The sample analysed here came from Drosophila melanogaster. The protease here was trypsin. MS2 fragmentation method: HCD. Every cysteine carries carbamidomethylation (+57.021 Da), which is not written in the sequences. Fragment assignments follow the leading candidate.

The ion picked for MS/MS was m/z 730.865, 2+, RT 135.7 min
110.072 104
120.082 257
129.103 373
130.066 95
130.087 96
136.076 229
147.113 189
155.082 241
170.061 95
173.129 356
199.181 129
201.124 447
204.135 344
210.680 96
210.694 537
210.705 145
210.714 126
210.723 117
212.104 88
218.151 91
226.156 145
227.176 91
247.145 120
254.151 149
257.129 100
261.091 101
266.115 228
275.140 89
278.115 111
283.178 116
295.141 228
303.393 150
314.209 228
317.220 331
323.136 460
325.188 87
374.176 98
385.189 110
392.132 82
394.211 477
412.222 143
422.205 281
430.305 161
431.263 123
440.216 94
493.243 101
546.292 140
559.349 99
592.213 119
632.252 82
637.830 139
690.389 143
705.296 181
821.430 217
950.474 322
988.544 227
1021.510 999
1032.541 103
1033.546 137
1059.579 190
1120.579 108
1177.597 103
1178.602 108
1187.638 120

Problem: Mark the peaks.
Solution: 147.113 [y1], 204.135 [y2], 317.220 [y3], 430.305 [y4], 559.349 [y5], 690.389 [y6], 821.430 [y7], 950.474 [y8], 1021.510 [y9], 1120.579 [y10], 1177.597 [y11], 637.830 [y12²⁺], 440.216 [b5], 129.103 [y1-H2O], 130.087 [y1-NH3], 266.115 [b3-H2O], 323.136 [b4-H2O], 422.205 [b5-H2O], 493.243 [b6-H2O], 412.222 [a5], 212.104 [int(GPG)], 254.151 [int(PGV)], 325.188 [int(PGVA)], 374.176 [int(MEI)], 392.132 [int(EMM)], 1178.602 [y11 M+1]

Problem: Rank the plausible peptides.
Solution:
#1 EGPGVAEMMEILGK (very high, 99%)

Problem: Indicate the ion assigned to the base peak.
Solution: The peak at m/z 1021.510 is the ion y9, which here means the last 9 residues (AEMMEILGK), charge 1+.

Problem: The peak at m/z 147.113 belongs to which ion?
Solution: m/z 147.113 is y1: the last residue (K), charge 1+.

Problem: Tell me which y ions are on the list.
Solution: y1, y2, y3, y4, y5, y6, y7, y8, y9, y10, y11 and y12.

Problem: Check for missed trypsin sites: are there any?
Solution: Zero missed sites.